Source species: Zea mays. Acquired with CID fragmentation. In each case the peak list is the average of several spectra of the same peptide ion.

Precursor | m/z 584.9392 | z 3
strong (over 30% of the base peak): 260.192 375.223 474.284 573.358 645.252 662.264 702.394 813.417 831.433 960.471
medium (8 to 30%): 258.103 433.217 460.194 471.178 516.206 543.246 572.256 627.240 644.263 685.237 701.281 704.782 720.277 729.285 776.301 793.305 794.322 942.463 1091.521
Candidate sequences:
1. AMTTEQMEEEVVDLK (confidence 99%)
Formula: C72H121N17O29S2
Intensity explained: 81%
Organism: Zea mays
Stretches of unproven order: A1-Q6, L14-K15
Ion assignments: y2 at 260.192; y3 at 375.223; y4 at 474.284; y5 at 573.358; y6 at 702.394; y7 at 831.433; y8 at 960.471; y9 at 1091.521; b6 at 662.264; b7 at 793.305; y7-H2O at 813.417; y8-H2O at 942.463; b5-H2O at 516.206; b6-H2O at 644.263; b6-NH3 at 645.252; b7-NH3 at 776.301; EQ internal at 258.103; TTEQ internal at 460.194